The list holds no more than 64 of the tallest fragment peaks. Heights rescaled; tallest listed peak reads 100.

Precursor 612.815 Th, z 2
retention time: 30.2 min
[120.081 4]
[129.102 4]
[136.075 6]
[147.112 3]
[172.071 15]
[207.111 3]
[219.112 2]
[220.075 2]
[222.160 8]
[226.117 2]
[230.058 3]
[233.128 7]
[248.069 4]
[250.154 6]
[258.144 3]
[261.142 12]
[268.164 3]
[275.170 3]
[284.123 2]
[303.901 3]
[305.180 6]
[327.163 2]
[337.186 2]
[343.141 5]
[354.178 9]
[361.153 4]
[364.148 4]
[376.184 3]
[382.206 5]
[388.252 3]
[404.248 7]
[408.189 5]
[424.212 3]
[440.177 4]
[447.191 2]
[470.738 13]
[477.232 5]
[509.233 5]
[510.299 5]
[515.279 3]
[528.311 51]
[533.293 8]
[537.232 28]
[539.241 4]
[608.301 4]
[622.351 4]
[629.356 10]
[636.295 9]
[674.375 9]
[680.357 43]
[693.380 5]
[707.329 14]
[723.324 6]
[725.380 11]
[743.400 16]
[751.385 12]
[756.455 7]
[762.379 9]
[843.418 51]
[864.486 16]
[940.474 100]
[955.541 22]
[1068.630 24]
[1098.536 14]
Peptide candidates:
#1 GNLPYFEVSAK, 99%
Molecular formula: C57H85N13O17
Monoisotopic mass: 1223.6186 Da
Intensity explained: 48%
Backbone bonds with an ion: 8 of 10
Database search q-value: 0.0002
Protein match: Uncharacterized protein (PPAR00522_LOCUS17207, A0A7S0VBD7)
Protein positions: 149-159
Measured neutral mass: 1223.615 Da
Residues whose order the peaks leave open: G1-N2, S9-A10
Assigned peaks: 120.081 [imm F]; 129.102 [y1-H2O]; 136.075 [imm Y]; 147.112 [y1]; 172.071 [b2]; 258.144 [y5-H2O^2]; 305.180 [y3]; 376.184 [int(FEV)]; 382.206 [b4]; 404.248 [y4]; 408.189 [int(PYF)]; 440.177 [int(YFE)]; 470.738 [y8^2]; 515.279 [y5-H2O]; 533.293 [y5]; 537.232 [int(PYFE)]; 636.295 [int(PYFEV)]; 680.357 [y6]; 843.418 [y7]; 940.474 [y8]

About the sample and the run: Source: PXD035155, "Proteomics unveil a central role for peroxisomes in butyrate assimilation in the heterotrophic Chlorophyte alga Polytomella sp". Sample: Polytomella sp. SAG 198.80. Conditions of this sample: strain: SAG 198.80; material: cells; medium: HBP medium with butyrate (1 gC/L); time: exponential growth phase. Digestion: trypsin. Instrument of acquisition: Q Exactive HF.